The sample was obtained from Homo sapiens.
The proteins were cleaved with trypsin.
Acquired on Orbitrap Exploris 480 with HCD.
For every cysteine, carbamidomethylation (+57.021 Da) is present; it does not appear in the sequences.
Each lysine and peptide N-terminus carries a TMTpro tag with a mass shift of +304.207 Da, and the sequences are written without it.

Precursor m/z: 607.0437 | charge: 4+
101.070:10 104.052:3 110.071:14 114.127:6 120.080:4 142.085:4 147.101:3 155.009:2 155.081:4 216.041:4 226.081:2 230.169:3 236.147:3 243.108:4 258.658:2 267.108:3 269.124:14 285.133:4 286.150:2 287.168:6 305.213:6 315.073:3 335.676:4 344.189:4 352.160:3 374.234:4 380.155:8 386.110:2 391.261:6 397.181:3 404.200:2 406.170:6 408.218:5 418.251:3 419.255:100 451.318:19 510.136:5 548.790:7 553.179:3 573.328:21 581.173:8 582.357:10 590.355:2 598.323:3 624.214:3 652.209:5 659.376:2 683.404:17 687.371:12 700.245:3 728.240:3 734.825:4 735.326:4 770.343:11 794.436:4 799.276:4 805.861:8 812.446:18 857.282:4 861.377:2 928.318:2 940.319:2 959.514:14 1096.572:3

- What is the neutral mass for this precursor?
  It is 2424.146 Da, since (m/z − 1.00728) × 4 gives that value.

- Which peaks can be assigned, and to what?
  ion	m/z
y1 +K	451.32
y2 +M	582.36
y3 +T	683.40
y4 +E	812.45
y5 +F	959.51
y6 +H	1096.57
y6++	548.79
y8++ +Y(+79.97)E	734.83
y9++ +A	770.34
y10++ +A	805.86
b1 +N	419.26
b3 +PG	573.33
b4 +N	687.37
y4-H2O	794.44
y11-NH3++	861.38
a1	391.26
a4	659.38
PG internal	155.08
NQ internal	243.11
EH internal	267.11
PGN internal	269.12
HF internal	285.13
AY(+79.97) internal	315.07
AAY(+79.97) internal	386.11
PGNQ internal	397.18
Y(+79.97)EH internal	510.14
AY(+79.97)EH internal	581.17
imm Q	101.07
imm M	104.05
imm H	110.07
imm F	120.08
imm Y(ph)	216.04
tag ion	305.21
y8++ isotope	735.33

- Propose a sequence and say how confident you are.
  NPGNQAAY(+79.97)EHFETMK
Probability correct: 99%

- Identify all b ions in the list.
  b1, b3 and b4.

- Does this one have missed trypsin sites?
  None were missed.

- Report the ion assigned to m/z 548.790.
  At m/z 548.790 the ion is y6++, which denotes the last 6 residues (HFETMK), charge 2+.

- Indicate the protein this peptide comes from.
  Vinculin (VCL, P18206), residues 685 to 699.